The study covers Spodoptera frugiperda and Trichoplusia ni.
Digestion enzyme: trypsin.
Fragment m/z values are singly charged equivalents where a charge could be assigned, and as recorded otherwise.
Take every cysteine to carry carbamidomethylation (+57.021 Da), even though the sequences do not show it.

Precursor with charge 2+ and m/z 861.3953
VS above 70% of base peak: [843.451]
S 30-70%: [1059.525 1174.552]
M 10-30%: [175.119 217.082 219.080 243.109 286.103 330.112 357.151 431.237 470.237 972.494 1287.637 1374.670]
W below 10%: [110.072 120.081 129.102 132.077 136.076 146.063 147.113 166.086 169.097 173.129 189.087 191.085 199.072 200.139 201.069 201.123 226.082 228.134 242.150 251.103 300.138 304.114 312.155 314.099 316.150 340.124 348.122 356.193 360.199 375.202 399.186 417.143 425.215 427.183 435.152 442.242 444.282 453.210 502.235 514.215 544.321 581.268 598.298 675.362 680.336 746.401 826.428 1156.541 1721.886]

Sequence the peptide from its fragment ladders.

At charge 2+, a precursor m/z of 861.3953 gives a neutral mass of 1720.776 Da.

The y ions, taken from the C-terminus, build up from water plus a proton (19.018):
y1 175.119: +156.101 = R
y(n) 360.199: +185.080 = tentatively A + N, or G + Q, order unknown
y(n) 431.237: +71.038 = A
y(n) 544.321: +113.084 = L/I
y(n) 675.362: +131.041 = M
y(n) 746.401: +71.039 = A
y(n) 843.451: +97.050 = P
y(n) 972.494: +129.043 = E
y(n) 1059.525: +87.031 = S
y(n) 1174.552: +115.027 = D
y(n) 1287.637: +113.085 = L/I
y(n) 1374.670: +87.033 = S
Interval from the last y ion to the full peptide (MH+): 347.11 = a gap, not read here

b series, read from the N-terminus, starting from a proton (1.007):
b2 219.080: +218.073 = tentatively A + M(+15.99), or M + S, order unknown
b3 348.122: +129.042 = E
b4 435.152: +87.030 = S

From these steps alone: [gap 218.073]ESLDSEPAMLA[gap 185.080]R. Read L as L or I.

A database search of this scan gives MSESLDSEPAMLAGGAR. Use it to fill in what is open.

- MS: calculated 218.073, observed 218.073
- GGA: calculated 185.080, observed 185.080
The peptide's calculated mass is 1720.776 Da.

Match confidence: secure, 99%
Fragment matches: 175.119 is y1; 360.199 is y4; 431.237 is y5; 544.321 is y6; 675.362 is y7; 746.401 is y8; 843.451 is y9; 972.494 is y10; 1059.525 is y11; 1174.552 is y12; 1287.637 is y13; 1374.670 is y14; 219.080 is b2; 348.122 is b3; 435.152 is b4; 826.428 is y9-NH3; 1156.541 is y12-H2O; 201.069 is b2-H2O; 330.112 is b3-H2O; 417.143 is b4-H2O; 191.085 is a2; 169.097 is int(PA); 173.129 is int(SL-CO); 189.087 is int(SE-CO); 199.072 is int(SE-H2O); 201.123 is int(SL); 217.082 is int(SE); 242.150 is int(LAG); 286.103 is int(SES-H2O); 300.138 is int(PAM); 304.114 is int(SES); 316.150 is int(SLD)